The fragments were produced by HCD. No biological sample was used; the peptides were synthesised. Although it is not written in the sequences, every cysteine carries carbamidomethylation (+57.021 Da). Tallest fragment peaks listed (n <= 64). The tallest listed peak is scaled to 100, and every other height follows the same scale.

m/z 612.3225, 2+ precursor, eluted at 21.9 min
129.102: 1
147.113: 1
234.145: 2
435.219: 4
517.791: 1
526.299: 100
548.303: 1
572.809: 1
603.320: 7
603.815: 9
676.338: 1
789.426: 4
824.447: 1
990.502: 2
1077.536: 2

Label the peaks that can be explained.
mz,ion
147.113,y1 +K
234.145,y2 +S
435.219,y4 +SN
548.303,y5 +I
824.447,y7 +YL
526.299,y9²⁺ +AR
676.338,b6
789.426,b7 +I
990.502,b9 +SN
1077.536,b10 +S
129.102,y1-H2O
517.791,y9-NH3²⁺
603.320,parent-H2O²⁺
603.815,parent-NH3²⁺

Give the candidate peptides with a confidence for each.
GDARYLISNSK
Confidence in the match: almost certain
Runners-up: n/a

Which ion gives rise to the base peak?
m/z 526.299 is identified as y9²⁺, representing the last 9 residues (ARYLISNSK), charge 2+.